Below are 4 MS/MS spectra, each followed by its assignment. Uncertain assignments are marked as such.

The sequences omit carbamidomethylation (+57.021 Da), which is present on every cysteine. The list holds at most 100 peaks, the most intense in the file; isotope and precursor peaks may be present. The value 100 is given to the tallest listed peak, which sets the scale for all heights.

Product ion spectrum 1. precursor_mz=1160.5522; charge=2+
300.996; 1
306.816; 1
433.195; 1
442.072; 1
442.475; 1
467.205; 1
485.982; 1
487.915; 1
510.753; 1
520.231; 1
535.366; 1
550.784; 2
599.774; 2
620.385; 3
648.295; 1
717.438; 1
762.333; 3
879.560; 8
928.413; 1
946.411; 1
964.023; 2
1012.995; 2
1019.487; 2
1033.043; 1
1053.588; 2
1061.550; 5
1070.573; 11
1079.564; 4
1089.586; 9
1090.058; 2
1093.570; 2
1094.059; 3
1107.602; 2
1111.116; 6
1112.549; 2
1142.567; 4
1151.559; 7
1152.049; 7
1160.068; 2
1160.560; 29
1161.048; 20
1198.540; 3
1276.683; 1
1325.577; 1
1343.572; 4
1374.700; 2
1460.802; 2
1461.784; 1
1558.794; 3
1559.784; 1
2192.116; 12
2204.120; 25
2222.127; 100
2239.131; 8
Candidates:
1) GTHHSQNPSPGSSS[Phospho]PR[Label:13C(6)]PSVVGR[Label:13C(6)]: 65%
2) GTHHSQNPSPGS[Phospho]SSPR[Label:13C(6)]PSVVGR[Label:13C(6)]: 10%
3) GTHHSQNPSPGSS[Phospho]SPR[Label:13C(6)]PSVVGR[Label:13C(6)]: 10%
Peak annotations, assuming the first: 620.385 y6, 879.560 y8, 1374.700 y13, 1558.794 y15, 1012.995 y19(2+), 433.195 b4, 520.231 b5, 648.295 b6, 762.333 b7, 946.411 b9, 1460.802 y15-H3PO4, 928.413 b9-H2O, 1343.572 b14-H3PO4, 1151.559 prec-H2O(2+), 1160.560 prec(2+), 1559.784 y15+i

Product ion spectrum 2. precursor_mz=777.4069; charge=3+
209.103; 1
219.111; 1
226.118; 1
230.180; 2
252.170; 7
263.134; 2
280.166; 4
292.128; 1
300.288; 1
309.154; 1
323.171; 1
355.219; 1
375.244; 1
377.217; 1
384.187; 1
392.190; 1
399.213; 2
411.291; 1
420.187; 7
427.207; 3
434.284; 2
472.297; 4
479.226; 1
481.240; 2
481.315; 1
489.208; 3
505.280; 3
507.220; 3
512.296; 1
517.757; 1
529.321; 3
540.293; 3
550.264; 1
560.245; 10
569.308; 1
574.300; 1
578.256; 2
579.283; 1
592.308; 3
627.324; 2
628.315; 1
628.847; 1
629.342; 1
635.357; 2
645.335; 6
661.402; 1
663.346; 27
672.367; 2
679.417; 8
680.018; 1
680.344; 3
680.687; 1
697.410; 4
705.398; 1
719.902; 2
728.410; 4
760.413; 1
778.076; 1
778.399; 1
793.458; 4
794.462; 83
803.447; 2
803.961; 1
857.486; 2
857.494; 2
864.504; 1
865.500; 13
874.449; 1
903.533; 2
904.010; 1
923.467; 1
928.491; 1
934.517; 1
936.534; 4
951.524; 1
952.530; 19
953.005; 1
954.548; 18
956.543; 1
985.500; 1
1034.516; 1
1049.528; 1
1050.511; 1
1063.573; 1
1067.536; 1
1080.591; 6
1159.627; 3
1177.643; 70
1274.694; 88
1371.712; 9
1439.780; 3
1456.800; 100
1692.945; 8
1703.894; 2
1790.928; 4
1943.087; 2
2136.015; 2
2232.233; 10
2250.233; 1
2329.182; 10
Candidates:
1) FAAHISPAQGS[Phospho]PK[Label:2H(4)]PPPAASPGVR[Label:13C(6)]: 80%
Peak annotations: 434.284 y4, 857.494 y9, 954.548 y10, 1703.894 y17, 1790.928 y18, 219.111 b2, 427.207 b4, 540.293 b5, 627.324 b6, 923.467 b9, 936.534 y10-H2O, 803.447 y17-H3PO4(2+), 1692.945 y18-H3PO4, 903.533 y19-H3PO4(2+), 1943.087 y20-H3PO4, 1049.528 b11-H3PO4, 399.213 a4, 512.296 a5

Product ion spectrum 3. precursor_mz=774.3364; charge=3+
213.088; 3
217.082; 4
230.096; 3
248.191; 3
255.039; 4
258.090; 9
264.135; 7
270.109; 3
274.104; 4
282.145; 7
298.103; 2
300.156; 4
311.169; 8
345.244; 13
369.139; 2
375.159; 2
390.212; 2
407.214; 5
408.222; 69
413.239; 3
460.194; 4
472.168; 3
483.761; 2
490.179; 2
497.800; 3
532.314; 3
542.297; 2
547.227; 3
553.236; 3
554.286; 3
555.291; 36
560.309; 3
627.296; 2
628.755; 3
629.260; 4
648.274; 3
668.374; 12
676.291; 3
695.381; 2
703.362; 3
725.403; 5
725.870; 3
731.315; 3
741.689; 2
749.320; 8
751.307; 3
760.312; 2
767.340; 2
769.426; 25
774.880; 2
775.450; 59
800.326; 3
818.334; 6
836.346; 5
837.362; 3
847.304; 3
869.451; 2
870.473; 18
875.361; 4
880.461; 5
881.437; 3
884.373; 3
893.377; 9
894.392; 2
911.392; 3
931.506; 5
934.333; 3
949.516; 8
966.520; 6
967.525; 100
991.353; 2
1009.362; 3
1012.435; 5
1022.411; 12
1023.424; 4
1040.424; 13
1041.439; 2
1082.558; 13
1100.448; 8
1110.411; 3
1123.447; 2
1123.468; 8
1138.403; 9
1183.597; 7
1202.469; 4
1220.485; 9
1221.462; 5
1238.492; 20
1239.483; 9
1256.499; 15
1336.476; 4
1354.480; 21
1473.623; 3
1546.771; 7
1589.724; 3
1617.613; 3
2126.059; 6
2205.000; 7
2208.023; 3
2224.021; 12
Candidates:
1) SS[Phospho]PSHSTTSGETDPTTIFPCK[Label:2H(4)]: 70%
2) S[Phospho]SPSHSTTSGETDPTTIFPCK[Label:2H(4)]: 10%
3) SSPSHS[Phospho]TTSGETDPTTIFPCK[Label:2H(4)]: 5%
4) SSPS[Phospho]HSTTSGETDPTTIFPCK[Label:2H(4)]: 5%
Peak annotations, assuming the first: 311.169 y2, 408.222 y3, 555.291 y4, 668.374 y5, 769.426 y6, 870.473 y7, 967.525 y8, 1082.558 y9, 1183.597 y10, 255.039 b2, 1009.362 b10, 1138.403 b11, 1354.480 b13, 390.212 y3-H2O, 949.516 y8-H2O, 767.340 b8-H3PO4, 847.304 b8-H2O, 934.333 b9-H2O, 911.392 b10-H3PO4, 991.353 b10-H2O, 1040.424 b11-H3PO4, 1256.499 b13-H3PO4, 1336.476 b13-H2O, 628.755 b13-H3PO4(2+), 1110.411 a11, 213.088 internal-DP, 217.082 internal-TD, 230.096 internal-PC-CO, 258.090 internal-PC, 274.104 internal-SGE, 282.145 internal-PTT-H2O, 300.156 internal-PTT, 413.239 internal-PTTI, 560.309 internal-PTTIF

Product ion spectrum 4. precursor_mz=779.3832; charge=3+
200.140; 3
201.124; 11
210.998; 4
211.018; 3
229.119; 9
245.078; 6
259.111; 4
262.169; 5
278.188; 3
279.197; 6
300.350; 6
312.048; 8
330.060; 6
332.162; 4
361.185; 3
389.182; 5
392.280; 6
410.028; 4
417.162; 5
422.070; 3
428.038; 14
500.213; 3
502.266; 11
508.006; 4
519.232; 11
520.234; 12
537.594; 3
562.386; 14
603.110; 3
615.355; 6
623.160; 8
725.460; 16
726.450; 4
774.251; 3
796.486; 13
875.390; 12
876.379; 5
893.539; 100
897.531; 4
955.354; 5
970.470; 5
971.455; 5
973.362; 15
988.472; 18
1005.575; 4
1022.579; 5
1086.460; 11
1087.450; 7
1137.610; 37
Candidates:
1) SLSQS[Phospho]FENLLDEPAYGLIQK[Label:2H(4)]: 55%
2) SLS[Phospho]QSFENLLDEPAYGLIQK[Label:2H(4)]: 35%
3) S[Phospho]LSQSFENLLDEPAYGLIQK[Label:2H(4)]: 5%
Peak annotations, assuming the first: 279.197 y2, 392.280 y3, 562.386 y5, 725.460 y6, 796.486 y7, 893.539 y8, 1022.579 y9, 1137.610 y10, 201.124 b2, 973.362 b8, 1086.460 b9, 262.169 y2-NH3, 875.390 b8-H3PO4, 955.354 b8-H2O, 988.472 b9-H3PO4, 229.119 internal-LD, 245.078 internal-DE, 332.162 internal-PAY, 389.182 internal-PAYG, 502.266 internal-PAYGL, 615.355 internal-PAYGLI

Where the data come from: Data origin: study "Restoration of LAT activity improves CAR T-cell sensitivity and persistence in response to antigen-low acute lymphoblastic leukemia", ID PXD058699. Derived from Homo sapiens. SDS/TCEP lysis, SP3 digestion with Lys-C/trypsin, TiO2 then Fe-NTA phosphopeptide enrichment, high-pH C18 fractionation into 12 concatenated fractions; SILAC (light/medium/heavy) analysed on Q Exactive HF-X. Protease: trypsin. Instrument = Q Exactive HF-X. Peaks come from MaxQuant's processed lists, in which most multiply charged fragments are given as 1+.